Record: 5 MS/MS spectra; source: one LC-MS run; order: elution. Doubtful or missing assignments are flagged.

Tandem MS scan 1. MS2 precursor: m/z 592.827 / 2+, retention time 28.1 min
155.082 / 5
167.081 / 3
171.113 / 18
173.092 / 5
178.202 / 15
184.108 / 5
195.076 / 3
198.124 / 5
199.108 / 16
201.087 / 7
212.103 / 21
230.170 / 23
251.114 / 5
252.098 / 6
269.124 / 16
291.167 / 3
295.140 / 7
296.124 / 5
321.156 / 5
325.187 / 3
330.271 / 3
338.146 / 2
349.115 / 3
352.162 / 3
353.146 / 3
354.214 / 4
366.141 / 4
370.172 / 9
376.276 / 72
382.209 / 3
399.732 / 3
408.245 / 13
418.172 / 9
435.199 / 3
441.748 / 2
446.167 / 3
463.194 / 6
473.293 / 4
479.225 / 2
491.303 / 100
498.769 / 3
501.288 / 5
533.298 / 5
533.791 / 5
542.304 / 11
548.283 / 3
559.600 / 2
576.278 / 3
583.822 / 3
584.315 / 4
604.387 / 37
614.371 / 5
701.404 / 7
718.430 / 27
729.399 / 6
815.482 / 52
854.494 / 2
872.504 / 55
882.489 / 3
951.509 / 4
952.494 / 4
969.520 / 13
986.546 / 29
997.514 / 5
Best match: TPNGPNIDK[+229.1629]
ID confidence: 99%
Organism: Mus musculus
Measured neutral mass: 1183.639 Da
Assignments:
155.082 / 5 <int(GP)>
167.081 / 3 <unknown>
171.113 / 18 <a2>
173.092 / 5 <unknown>
178.202 / 15 <unknown>
184.108 / 5 <int(PN-CO)>
195.076 / 3 <unknown>
198.124 / 5 <unknown>
199.108 / 16 <b2>
201.087 / 7 <unknown>
212.103 / 21 <int(PN)>
230.170 / 23 <intact tag>
251.114 / 5 <unknown>
252.098 / 6 <unknown>
269.124 / 16 <int(PNG)>
291.167 / 3 <unknown>
295.140 / 7 <b3-H2O>
296.124 / 5 <b3-NH3>
321.156 / 5 <unknown>
325.187 / 3 <int(PNI)>
330.271 / 3 <unknown>
338.146 / 2 <unknown>
349.115 / 3 <unknown>
352.162 / 3 <b4-H2O>
353.146 / 3 <b4-NH3>
354.214 / 4 <unknown>
366.141 / 4 <unknown>
370.172 / 9 <b4>
376.276 / 72 <y1>
382.209 / 3 <int(GPNI)>
399.732 / 3 <y5-NH3++>
408.245 / 13 <y5++>
418.172 / 9 <unknown>
435.199 / 3 <unknown>
441.748 / 2 <unknown>
446.167 / 3 <unknown>
463.194 / 6 <unknown>
473.293 / 4 <y2-H2O>
479.225 / 2 <unknown>
491.303 / 100 <y2>
498.769 / 3 <unknown>
501.288 / 5 <unknown>
533.298 / 5 <y8-H2O++>
533.791 / 5 <y8-NH3++>
542.304 / 11 <y8++>
548.283 / 3 <unknown>
559.600 / 2 <unknown>
576.278 / 3 <unknown>
583.822 / 3 <prec-H2O++>
584.315 / 4 <prec-NH3++>
604.387 / 37 <y3>
614.371 / 5 <unknown>
701.404 / 7 <y4-NH3>
718.430 / 27 <y4>
729.399 / 6 <unknown>
815.482 / 52 <y5>
854.494 / 2 <y6-H2O>
872.504 / 55 <y6>
882.489 / 3 <unknown>
951.509 / 4 <unknown>
952.494 / 4 <unknown>
969.520 / 13 <y7-NH3>
986.546 / 29 <y7>
997.514 / 5 <unknown>

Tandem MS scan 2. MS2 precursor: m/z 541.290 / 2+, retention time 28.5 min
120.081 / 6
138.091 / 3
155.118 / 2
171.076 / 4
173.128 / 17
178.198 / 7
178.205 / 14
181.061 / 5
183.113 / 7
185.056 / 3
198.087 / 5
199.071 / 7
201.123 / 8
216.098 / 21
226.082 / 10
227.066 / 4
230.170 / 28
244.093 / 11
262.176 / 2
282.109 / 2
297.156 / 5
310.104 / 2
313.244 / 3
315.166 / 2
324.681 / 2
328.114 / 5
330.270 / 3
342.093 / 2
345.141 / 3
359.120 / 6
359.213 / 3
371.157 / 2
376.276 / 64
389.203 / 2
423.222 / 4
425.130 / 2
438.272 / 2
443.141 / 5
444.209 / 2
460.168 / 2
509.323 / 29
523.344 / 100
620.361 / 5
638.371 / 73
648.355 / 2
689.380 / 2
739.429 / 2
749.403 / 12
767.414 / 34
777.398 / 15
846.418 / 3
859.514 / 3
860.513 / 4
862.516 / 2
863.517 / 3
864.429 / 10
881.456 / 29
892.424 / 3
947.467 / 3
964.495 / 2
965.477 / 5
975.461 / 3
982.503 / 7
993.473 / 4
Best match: VTNEDFK[+229.1629]
ID confidence: 99%
Organism: Mus musculus
Measured neutral mass: 1080.565 Da
Assignments:
120.081 / 6 <imm(F)>
138.091 / 3 <unknown>
155.118 / 2 <unknown>
171.076 / 4 <unknown>
173.128 / 17 <a2>
178.198 / 7 <unknown>
178.205 / 14 <unknown>
181.061 / 5 <unknown>
183.113 / 7 <b2-H2O>
185.056 / 3 <unknown>
198.087 / 5 <int(TN-H2O)>
199.071 / 7 <unknown>
201.123 / 8 <b2>
216.098 / 21 <int(TN)>
226.082 / 10 <int(NE-H2O)>
227.066 / 4 <unknown>
230.170 / 28 <intact tag>
244.093 / 11 <int(NE)>
262.176 / 2 <unknown>
282.109 / 2 <unknown>
297.156 / 5 <b3-H2O>
310.104 / 2 <unknown>
313.244 / 3 <unknown>
315.166 / 2 <b3>
324.681 / 2 <unknown>
328.114 / 5 <unknown>
330.270 / 3 <unknown>
342.093 / 2 <unknown>
345.141 / 3 <int(TNE)>
359.120 / 6 <int(NED)>
359.213 / 3 <unknown>
371.157 / 2 <unknown>
376.276 / 64 <y1>
389.203 / 2 <unknown>
423.222 / 4 <unknown>
425.130 / 2 <unknown>
438.272 / 2 <unknown>
443.141 / 5 <unknown>
444.209 / 2 <b4>
460.168 / 2 <int(TNED)>
509.323 / 29 <unknown>
523.344 / 100 <y2>
620.361 / 5 <y3-H2O>
638.371 / 73 <y3>
648.355 / 2 <unknown>
689.380 / 2 <unknown>
739.429 / 2 <unknown>
749.403 / 12 <y4-H2O>
767.414 / 34 <y4>
777.398 / 15 <unknown>
846.418 / 3 <unknown>
859.514 / 3 <unknown>
860.513 / 4 <unknown>
862.516 / 2 <unknown>
863.517 / 3 <unknown>
864.429 / 10 <y5-NH3>
881.456 / 29 <y5>
892.424 / 3 <unknown>
947.467 / 3 <unknown>
964.495 / 2 <y6-H2O>
965.477 / 5 <y6-NH3>
975.461 / 3 <unknown>
982.503 / 7 <y6>
993.473 / 4 <unknown>

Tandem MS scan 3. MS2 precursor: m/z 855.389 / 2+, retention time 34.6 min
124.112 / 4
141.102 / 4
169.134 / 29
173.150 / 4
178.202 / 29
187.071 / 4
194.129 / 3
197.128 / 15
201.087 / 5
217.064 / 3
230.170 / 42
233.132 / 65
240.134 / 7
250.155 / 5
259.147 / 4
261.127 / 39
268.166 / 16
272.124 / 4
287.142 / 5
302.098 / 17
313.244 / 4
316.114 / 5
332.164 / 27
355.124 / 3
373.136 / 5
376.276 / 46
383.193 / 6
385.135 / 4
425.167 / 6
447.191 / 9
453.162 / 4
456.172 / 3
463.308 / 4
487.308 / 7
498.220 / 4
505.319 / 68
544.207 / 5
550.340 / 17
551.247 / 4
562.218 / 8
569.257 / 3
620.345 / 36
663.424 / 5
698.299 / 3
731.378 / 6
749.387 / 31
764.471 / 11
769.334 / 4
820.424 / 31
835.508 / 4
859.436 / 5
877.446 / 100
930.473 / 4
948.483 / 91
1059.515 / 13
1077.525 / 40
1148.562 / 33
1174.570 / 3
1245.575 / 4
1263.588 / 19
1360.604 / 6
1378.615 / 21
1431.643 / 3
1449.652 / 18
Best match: M[+15.9949]LADDAEAGAEDEK[+229.1629]
ID confidence: 99%
Organism: Mus musculus
Measured neutral mass: 1708.763 Da
Assignments:
124.112 / 4 <unknown>
141.102 / 4 <unknown>
169.134 / 29 <unknown>
173.150 / 4 <unknown>
178.202 / 29 <unknown>
187.071 / 4 <int(AD)>
194.129 / 3 <unknown>
197.128 / 15 <b2-CH4SO>
201.087 / 5 <int(AE)>
217.064 / 3 <unknown>
230.170 / 42 <intact tag>
233.132 / 65 <a2>
240.134 / 7 <unknown>
250.155 / 5 <unknown>
259.147 / 4 <unknown>
261.127 / 39 <b2>
268.166 / 16 <b3-CH4SO>
272.124 / 4 <int(AEA)>
287.142 / 5 <unknown>
302.098 / 17 <int(ADD)>
313.244 / 4 <unknown>
316.114 / 5 <int(DAE)>
332.164 / 27 <b3>
355.124 / 3 <unknown>
373.136 / 5 <int(ADDA)>
376.276 / 46 <y1>
383.193 / 6 <b4-CH4SO>
385.135 / 4 <unknown>
425.167 / 6 <unknown>
447.191 / 9 <b4>
453.162 / 4 <unknown>
456.172 / 3 <unknown>
463.308 / 4 <unknown>
487.308 / 7 <y2-H2O>
498.220 / 4 <b5-CH4SO>
505.319 / 68 <y2>
544.207 / 5 <b5-H2O>
550.340 / 17 <unknown>
551.247 / 4 <unknown>
562.218 / 8 <b5>
569.257 / 3 <b6-CH4SO>
620.345 / 36 <y3>
663.424 / 5 <unknown>
698.299 / 3 <b7-CH4SO>
731.378 / 6 <y4-H2O>
749.387 / 31 <y4>
764.471 / 11 <unknown>
769.334 / 4 <b8-CH4SO>
820.424 / 31 <y5>
835.508 / 4 <unknown>
859.436 / 5 <y6-H2O>
877.446 / 100 <y6>
930.473 / 4 <y7-H2O>
948.483 / 91 <y7>
1059.515 / 13 <y8-H2O>
1077.525 / 40 <y8>
1148.562 / 33 <y9>
1174.570 / 3 <unknown>
1245.575 / 4 <y10-H2O>
1263.588 / 19 <y10>
1360.604 / 6 <y11-H2O>
1378.615 / 21 <y11>
1431.643 / 3 <y12-H2O>
1449.652 / 18 <y12>

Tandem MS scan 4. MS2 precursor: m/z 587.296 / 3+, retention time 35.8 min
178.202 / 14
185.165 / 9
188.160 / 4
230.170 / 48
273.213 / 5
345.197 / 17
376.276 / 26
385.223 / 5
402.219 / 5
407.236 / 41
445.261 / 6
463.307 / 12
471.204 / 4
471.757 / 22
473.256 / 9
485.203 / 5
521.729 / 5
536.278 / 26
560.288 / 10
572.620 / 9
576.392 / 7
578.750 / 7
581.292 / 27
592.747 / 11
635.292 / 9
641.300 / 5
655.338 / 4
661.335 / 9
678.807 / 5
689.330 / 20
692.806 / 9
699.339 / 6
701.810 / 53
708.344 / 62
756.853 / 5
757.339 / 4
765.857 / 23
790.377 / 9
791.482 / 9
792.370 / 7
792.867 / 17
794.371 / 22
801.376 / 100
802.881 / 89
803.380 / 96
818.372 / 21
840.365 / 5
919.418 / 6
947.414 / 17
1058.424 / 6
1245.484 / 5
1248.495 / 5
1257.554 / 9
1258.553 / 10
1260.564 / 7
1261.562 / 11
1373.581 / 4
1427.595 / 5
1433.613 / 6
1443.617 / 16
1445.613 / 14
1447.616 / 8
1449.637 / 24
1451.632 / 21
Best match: no reliable match
Measured neutral mass: 1758.866 Da

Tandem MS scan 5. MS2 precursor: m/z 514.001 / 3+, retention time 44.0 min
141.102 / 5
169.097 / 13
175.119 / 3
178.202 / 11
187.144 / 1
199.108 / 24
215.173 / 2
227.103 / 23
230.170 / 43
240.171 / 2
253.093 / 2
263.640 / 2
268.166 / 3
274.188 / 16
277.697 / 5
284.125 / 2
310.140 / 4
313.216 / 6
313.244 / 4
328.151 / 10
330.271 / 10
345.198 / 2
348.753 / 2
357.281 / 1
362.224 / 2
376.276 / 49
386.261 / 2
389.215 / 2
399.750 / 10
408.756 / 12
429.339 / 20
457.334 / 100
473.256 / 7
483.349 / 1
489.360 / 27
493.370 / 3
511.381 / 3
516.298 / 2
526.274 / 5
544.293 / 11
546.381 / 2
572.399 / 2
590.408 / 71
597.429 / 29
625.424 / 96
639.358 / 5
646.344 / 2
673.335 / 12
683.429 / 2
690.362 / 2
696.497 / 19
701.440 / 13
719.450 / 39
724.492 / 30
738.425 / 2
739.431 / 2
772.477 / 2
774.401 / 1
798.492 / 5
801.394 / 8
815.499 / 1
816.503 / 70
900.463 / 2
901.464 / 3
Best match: K[+229.1629]VPAVPETLK[+229.1629]
ID confidence: 98%
Organism: Mus musculus
Measured neutral mass: 1538.981 Da
Assignments:
141.102 / 5 <int(PA-CO)>
169.097 / 13 <int(PA)>
175.119 / 3 <unknown>
178.202 / 11 <unknown>
187.144 / 1 <unknown>
199.108 / 24 <int(PE-CO)>
215.173 / 2 <unknown>
227.103 / 23 <int(PE)>
230.170 / 43 <intact tag>
240.171 / 2 <unknown>
253.093 / 2 <unknown>
263.640 / 2 <unknown>
268.166 / 3 <int(VPA)>
274.188 / 16 <unknown>
277.697 / 5 <b3++>
284.125 / 2 <unknown>
310.140 / 4 <int(PET-H2O)>
313.216 / 6 <b4++>
313.244 / 4 <unknown>
328.151 / 10 <int(PET)>
330.271 / 10 <a1>
345.198 / 2 <unknown>
348.753 / 2 <unknown>
357.281 / 1 <unknown>
362.224 / 2 <unknown>
376.276 / 49 <y1>
386.261 / 2 <unknown>
389.215 / 2 <unknown>
399.750 / 10 <y5-H2O++>
408.756 / 12 <y5++>
429.339 / 20 <a2>
457.334 / 100 <b2>
473.256 / 7 <unknown>
483.349 / 1 <unknown>
489.360 / 27 <y2>
493.370 / 3 <unknown>
511.381 / 3 <unknown>
516.298 / 2 <unknown>
526.274 / 5 <unknown>
544.293 / 11 <unknown>
546.381 / 2 <unknown>
572.399 / 2 <y3-H2O>
590.408 / 71 <y3>
597.429 / 29 <a4>
625.424 / 96 <b4>
639.358 / 5 <unknown>
646.344 / 2 <unknown>
673.335 / 12 <unknown>
683.429 / 2 <unknown>
690.362 / 2 <unknown>
696.497 / 19 <a5>
701.440 / 13 <y4-H2O>
719.450 / 39 <y4>
724.492 / 30 <b5>
738.425 / 2 <unknown>
739.431 / 2 <unknown>
772.477 / 2 <unknown>
774.401 / 1 <unknown>
798.492 / 5 <y5-H2O>
801.394 / 8 <unknown>
815.499 / 1 <unknown>
816.503 / 70 <y5>
900.463 / 2 <unknown>
901.464 / 3 <unknown>

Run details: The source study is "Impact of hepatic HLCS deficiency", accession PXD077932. Sample source (organism): Mus musculus. The sample: run type: fraction series; material: liver; genotype: Hlcs floxed; time: 24 h fasted; tmt mix: eGFP-injected control and iCre-injected Hlcs liver knockout; fraction: 6. The enzyme used for digestion was trypsin. Instrument = Orbitrap Fusion Lumos; fragmentation = HCD.